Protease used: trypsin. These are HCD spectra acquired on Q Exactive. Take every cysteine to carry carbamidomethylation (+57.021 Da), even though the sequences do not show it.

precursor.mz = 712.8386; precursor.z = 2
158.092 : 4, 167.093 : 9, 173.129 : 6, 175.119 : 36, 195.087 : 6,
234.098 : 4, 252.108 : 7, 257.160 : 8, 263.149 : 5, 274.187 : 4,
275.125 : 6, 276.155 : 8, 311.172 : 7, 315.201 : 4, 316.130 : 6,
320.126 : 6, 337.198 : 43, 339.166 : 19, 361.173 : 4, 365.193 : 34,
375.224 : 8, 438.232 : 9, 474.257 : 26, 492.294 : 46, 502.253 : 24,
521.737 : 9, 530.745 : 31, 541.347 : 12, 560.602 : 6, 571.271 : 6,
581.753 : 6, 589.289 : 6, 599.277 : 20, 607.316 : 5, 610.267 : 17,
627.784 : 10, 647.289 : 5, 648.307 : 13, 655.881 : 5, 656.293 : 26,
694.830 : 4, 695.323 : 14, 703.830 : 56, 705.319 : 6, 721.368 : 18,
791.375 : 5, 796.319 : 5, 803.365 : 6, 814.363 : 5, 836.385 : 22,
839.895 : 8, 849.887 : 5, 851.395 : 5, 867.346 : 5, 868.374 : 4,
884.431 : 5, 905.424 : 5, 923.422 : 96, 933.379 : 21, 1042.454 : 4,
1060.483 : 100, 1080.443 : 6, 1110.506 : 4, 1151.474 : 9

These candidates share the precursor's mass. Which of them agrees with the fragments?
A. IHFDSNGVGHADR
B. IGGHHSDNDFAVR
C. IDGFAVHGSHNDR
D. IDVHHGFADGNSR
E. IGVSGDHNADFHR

Option B. Series b and y, matched ions: 2 for A, 18 for B, 3 for C, 2 for D and 4 for E.

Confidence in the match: confident
Identified fragments: y1-NH3 at 158.092, int. GH-CO at 167.093, y1 at 175.119, int. GH at 195.087, int. GGH at 252.108, y2-NH3 at 257.160, y2 at 274.187, int. HH at 275.125, a4 at 337.198, b4 at 365.193, a5 at 474.257, y4 at 492.294, b5 at 502.253, y9-H2O++ at 521.737, y9++ at 530.745, b6-H2O at 571.271, b6 at 589.289, y10++ at 599.277, y5 at 607.316, y11++ at 627.784, y12-H2O++ at 647.289, y12++ at 656.293, precursor-H2O++ at 703.830, y6 at 721.368, y7 at 836.385, y8-H2O at 905.424, y8 at 923.422, b9 at 933.379, y9-H2O at 1042.454, y9 at 1060.483, b10 at 1080.443, b11 at 1151.474